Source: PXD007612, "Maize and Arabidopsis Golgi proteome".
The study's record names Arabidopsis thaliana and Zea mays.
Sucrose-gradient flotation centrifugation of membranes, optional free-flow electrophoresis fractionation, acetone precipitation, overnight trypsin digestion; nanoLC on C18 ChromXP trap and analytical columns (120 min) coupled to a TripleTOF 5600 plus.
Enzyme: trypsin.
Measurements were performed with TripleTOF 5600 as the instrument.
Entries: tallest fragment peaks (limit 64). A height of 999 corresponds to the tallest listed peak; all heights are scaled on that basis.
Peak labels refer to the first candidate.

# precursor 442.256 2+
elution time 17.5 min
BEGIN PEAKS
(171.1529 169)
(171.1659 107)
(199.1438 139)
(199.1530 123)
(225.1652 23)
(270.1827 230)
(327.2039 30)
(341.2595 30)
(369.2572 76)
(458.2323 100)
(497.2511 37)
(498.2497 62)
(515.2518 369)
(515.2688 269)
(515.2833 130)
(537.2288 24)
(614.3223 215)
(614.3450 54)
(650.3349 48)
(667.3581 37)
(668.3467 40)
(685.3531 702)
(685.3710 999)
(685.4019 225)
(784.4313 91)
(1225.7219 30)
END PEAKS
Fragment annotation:
mz,ion
458.2323,y4
515.2518,y5
614.3223,y6
685.3710,y7
784.4313,y8
199.1438,b2
270.1827,b3
369.2572,b4
497.2511,y5-H2O
498.2497,y5-NH3
667.3581,y7-H2O
668.3467,y7-NH3
171.1529,a2
341.2595,a4
327.2039,int(VAVG)
Plausible peptides: {"VVAVGPGER": "99%"}
PTMs: none
Elemental formula: C38H66N12O12
Theoretical neutral mass: 882.4923 Da
Precursor neutral mass: 882.497 Da